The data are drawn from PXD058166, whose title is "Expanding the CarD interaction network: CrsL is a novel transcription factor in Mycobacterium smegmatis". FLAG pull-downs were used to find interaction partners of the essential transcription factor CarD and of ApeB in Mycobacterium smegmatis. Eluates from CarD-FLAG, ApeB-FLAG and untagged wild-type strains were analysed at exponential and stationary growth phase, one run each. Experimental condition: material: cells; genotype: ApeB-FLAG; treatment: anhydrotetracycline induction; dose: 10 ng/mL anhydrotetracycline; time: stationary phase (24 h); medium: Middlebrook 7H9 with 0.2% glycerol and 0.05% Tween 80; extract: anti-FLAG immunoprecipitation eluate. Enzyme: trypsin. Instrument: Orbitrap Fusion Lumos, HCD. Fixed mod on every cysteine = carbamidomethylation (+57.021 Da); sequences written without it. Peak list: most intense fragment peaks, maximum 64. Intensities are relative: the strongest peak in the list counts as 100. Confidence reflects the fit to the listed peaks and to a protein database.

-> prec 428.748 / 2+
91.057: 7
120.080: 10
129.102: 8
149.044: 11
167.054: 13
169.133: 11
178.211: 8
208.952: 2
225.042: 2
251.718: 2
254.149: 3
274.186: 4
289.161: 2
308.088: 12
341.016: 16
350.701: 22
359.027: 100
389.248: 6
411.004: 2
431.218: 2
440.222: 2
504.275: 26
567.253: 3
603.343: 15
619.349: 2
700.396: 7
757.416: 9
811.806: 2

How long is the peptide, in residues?
Its length is 8 residues.

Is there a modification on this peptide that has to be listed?
Negative.

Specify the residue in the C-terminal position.
Residue: arginine (R).

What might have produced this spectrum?
VGPVDITR
Confidence: near certain, 99%

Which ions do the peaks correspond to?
[(389.25, "y3"), (504.28, "y4"), (603.34, "y5"), (700.40, "y6"), (350.70, "y6++"), (757.42, "y7"), (254.15, "b3"), (129.10, "a2")]

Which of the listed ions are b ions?
b3.